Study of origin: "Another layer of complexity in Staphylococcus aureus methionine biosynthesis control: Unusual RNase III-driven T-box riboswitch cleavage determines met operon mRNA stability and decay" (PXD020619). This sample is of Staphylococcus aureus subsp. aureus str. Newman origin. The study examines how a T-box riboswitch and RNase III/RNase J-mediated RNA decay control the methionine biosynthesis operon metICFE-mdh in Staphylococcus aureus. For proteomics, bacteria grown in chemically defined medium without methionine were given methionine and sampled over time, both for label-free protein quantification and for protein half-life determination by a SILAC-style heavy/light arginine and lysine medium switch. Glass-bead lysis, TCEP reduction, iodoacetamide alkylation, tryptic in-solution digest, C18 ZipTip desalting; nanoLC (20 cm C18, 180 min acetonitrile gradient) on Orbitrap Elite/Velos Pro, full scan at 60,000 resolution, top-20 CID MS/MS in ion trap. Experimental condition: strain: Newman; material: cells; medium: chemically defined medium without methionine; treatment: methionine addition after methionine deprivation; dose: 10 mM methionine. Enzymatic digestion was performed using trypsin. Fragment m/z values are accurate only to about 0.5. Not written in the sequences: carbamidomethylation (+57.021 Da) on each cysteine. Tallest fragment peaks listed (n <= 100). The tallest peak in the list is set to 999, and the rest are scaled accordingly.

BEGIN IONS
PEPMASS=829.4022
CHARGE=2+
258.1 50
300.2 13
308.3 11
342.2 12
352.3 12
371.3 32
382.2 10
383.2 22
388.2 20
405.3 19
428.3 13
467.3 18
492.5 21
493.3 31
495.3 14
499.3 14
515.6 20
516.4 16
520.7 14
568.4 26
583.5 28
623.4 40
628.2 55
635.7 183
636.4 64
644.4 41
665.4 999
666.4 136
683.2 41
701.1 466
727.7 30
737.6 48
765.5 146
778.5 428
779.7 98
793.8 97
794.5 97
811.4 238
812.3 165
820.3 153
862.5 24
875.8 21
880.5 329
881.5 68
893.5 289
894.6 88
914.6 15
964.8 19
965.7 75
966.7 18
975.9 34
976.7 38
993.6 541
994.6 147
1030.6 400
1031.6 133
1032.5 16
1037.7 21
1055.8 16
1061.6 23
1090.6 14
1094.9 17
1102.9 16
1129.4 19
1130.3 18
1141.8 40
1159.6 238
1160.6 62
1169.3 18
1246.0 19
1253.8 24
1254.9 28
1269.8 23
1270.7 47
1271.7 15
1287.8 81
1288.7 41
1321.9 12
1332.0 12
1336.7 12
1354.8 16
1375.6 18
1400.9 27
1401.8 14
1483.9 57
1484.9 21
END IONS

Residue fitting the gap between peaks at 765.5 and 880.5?
Observed 115.0, residue mass 115.0, matched to aspartate (D).

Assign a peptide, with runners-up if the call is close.
AWLQEHDIPYTER
Confidence: very strong
Close rivals: nothing close

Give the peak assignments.
* 405.3 = y3
* 568.4 = y4
* 665.4 = y5
* 778.5 = y6
* 893.5 = y7
* 1030.6 = y8
* 1159.6 = y9
* 1287.8 = y10
* 644.4 = y10++
* 1400.9 = y11
* 701.1 = y11++
* 793.8 = y12++
* 258.1 = b2
* 371.3 = b3
* 765.5 = b6
* 383.2 = b6++
* 880.5 = b7
* 993.6 = b8
* 1090.6 = b9
* 1253.8 = b10
* 1483.9 = b12
* 388.2 = y3-NH3
* 1270.7 = y10-NH3
* 862.5 = b7-H2O
* 965.7 = a8
* 820.3 = prec-H2O++
* 666.4 = y5 isotope
* 881.5 = b7 isotope
* 894.6 = y7 isotope
* 994.6 = b8 isotope
* 1031.6 = y8 isotope
* 1160.6 = y9 isotope
* 1271.7 = y10-NH3 isotope
* 1288.7 = y10 isotope
* 1401.8 = y11 isotope
* 1484.9 = b12 isotope

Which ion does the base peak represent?
The peak at m/z 665.4 is the ion y5, which here means the last 5 residues (PYTER), charge 1+.

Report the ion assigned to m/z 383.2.
The identity of the m/z 383.2 peak is b6++: the first 6 residues (AWLQEH), charge 2+.

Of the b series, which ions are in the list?
b2, b3, b6, b7, b8, b9, b10 and b12.

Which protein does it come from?
Global transcriptional regulator Spx (spx, P60378), residues 18 to 30.